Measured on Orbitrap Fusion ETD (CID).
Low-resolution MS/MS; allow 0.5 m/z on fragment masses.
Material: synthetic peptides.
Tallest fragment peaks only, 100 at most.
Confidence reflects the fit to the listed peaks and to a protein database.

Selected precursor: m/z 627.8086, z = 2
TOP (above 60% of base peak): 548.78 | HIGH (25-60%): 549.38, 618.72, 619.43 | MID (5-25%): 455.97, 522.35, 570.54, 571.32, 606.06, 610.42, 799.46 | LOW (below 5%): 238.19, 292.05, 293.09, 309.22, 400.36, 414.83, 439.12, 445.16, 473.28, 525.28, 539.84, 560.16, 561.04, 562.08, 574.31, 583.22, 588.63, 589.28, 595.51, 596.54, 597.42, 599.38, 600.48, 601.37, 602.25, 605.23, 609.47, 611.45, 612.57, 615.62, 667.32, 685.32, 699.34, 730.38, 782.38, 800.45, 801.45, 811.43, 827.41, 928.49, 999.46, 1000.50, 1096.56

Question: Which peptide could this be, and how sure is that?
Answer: NPDEPKEGVNR
Match probability: 99%
Next best: nothing close

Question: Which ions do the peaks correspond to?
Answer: y9++ (522.35), y5 (574.31), precursor-H2O++ (618.72), y7 (799.46), y7 13C (800.45), y8 (928.49)

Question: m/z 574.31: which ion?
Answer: Peak at m/z 574.31, assigned y5: the last 5 residues (EGVNR), charge 1+.

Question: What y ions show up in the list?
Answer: y5, y7, y8 and y9.